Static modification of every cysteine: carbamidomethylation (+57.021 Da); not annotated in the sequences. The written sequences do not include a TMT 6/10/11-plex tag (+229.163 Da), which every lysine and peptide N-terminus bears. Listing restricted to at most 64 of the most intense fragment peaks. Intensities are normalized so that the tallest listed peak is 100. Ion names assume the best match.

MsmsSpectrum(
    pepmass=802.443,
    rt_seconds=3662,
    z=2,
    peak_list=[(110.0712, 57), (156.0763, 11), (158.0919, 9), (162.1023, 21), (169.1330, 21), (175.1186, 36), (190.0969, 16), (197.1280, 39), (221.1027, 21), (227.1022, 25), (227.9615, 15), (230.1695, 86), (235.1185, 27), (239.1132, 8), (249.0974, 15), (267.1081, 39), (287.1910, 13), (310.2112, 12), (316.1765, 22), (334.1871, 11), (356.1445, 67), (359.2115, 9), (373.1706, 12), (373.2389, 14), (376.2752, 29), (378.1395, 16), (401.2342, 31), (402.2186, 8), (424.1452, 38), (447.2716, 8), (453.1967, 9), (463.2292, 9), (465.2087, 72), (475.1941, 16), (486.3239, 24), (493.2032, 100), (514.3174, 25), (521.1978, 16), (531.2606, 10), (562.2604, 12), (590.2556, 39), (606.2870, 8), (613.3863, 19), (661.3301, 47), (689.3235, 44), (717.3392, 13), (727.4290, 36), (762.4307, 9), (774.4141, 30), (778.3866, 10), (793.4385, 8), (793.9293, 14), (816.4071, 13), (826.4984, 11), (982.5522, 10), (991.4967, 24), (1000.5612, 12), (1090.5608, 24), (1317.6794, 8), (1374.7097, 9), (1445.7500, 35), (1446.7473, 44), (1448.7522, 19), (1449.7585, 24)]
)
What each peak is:
| m/z | ion |
|---|---|
| 175.1186 | y1 +R |
| 778.3866 | y7 |
| 991.4967 | y9 +NV |
| 1090.5608 | y10 +V |
| 287.1910 | b1 +G |
| 401.2342 | b2 +N |
| 514.3174 | b3 +I |
| 613.3863 | b4 +V |
| 727.4290 | b5 +N |
| 826.4984 | b6 +V |
| 1000.5612 | b8 +SS |
| 158.0919 | y1-NH3 |
| 982.5522 | b8-H2O |
| 373.2389 | a2 |
| 486.3239 | a3 |
| 793.4385 | p-H2O^2+ |
| 793.9293 | p-NH3^2+ |
| 230.1695 | intact tag |
Match: GNIVNVSSVCGLR
Certainty: firm, 99%
Modified residues: only the fixed ones; Molecular formula: C64[13C]4H119N20[15N]O21S; Intensity explained: 26%; Bond coverage: 8 of 12; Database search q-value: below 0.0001; Protein: LD44221p (CG11005, Q8SX57); Residues: 135-147; Species: Drosophila melanogaster; Stretches of unproven order: V9-L12

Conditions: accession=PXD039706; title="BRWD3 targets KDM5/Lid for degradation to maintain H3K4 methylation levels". Derived from Drosophila melanogaster. For digestion, trypsin was used. MS/MS on Orbitrap Fusion, fragmentation by HCD.